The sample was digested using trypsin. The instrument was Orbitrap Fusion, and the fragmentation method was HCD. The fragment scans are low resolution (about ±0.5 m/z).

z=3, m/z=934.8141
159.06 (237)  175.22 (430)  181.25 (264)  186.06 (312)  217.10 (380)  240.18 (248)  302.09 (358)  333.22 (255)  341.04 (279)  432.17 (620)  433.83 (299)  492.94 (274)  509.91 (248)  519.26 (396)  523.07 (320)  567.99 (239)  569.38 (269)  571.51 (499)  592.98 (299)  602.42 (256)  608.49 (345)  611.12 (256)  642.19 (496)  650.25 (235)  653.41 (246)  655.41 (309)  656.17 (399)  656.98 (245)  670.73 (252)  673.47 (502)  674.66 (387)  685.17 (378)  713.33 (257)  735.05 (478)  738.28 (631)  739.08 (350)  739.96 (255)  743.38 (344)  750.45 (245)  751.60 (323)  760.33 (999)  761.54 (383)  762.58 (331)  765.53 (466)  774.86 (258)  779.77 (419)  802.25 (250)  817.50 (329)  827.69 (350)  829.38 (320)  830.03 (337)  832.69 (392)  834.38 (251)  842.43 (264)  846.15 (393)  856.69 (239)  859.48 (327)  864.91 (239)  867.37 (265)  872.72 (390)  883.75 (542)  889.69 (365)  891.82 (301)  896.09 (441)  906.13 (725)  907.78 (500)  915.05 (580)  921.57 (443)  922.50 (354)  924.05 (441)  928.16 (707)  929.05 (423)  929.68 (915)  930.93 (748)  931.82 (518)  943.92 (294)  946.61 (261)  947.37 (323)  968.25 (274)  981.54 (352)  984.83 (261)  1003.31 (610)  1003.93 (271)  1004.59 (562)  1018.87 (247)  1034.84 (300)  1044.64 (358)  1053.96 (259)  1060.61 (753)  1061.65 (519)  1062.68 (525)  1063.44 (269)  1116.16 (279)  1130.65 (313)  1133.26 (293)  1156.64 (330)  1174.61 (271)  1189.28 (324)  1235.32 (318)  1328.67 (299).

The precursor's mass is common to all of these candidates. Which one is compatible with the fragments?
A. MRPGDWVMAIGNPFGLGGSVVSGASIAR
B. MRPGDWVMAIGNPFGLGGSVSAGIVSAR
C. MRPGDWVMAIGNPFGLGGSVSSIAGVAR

(B)
A count of matched b and y ions gives 15 for A, 22 for B and 16 for C.

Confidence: confident
Peak identities: 175.22 -> y1+, 333.22 -> y3+, 432.17 -> y4+, 602.42 -> y6+, 673.47 -> y7+, 760.33 -> y8+, 859.48 -> y9+, 946.61 -> y10+, 1003.31 -> y11+, 1060.61 -> y12+, 738.28 -> y16++, 743.38 -> b6+, 1044.64 -> b9+, 1328.67 -> b12+, 713.33 -> b13++, 842.43 -> b7+ or y9-NH3+, 159.06 -> immonium W, 1061.65 -> y12+ M+1